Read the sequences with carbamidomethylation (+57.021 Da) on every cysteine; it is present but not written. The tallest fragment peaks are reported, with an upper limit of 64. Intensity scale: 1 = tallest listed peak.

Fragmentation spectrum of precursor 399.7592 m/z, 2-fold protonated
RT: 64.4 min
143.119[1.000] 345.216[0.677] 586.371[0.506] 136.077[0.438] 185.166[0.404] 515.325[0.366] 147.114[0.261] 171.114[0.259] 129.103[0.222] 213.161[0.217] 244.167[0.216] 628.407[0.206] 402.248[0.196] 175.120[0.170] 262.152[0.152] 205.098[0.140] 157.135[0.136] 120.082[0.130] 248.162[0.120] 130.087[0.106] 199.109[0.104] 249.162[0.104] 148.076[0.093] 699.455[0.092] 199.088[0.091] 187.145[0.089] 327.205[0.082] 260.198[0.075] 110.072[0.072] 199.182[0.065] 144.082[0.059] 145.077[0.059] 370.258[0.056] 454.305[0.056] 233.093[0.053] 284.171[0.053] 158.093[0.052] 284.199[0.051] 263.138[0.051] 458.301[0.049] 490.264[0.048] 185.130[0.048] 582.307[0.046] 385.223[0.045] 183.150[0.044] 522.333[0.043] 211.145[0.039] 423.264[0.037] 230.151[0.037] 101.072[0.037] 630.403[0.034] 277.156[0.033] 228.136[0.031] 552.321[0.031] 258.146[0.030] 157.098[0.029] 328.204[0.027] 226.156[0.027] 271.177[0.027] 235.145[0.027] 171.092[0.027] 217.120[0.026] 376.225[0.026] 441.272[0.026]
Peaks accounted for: y1-H2O = 129.103; y1-NH3 = 130.087; a2 = 143.119; y1 = 147.114; b2 = 171.114; int. LP-CO = 183.150; int. PT = 199.109; int. LP = 211.145; y2-H2O = 230.151; y2 = 248.162; y5-H2O^2 = 249.162; b3 = 284.199; y3-H2O = 327.205; y3 = 345.216; y4-NH3 = 441.272; b5 = 454.305; y4 = 458.301; y5 = 515.325; y6 = 628.407
Candidate sequences:
#1 GIIGLPTK [99%]
Modified residues: none
Calculated mass: 797.5011 Da
Matched intensity: 47%
Bond coverage: 6 of 7
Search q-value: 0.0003
From protein: Vacuolar protein sorting-associated protein (VPS13, A0A1D8PMH5)
Order not fixed by the main ion series: G1-I2

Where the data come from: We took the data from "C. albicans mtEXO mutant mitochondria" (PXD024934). Derived from Candida albicans. Sample details: material: isolated mitochondria; extract: FASP trypsin digest. enzyme=trypsin. Instrument: LTQ Orbitrap Elite (fragmentation by HCD).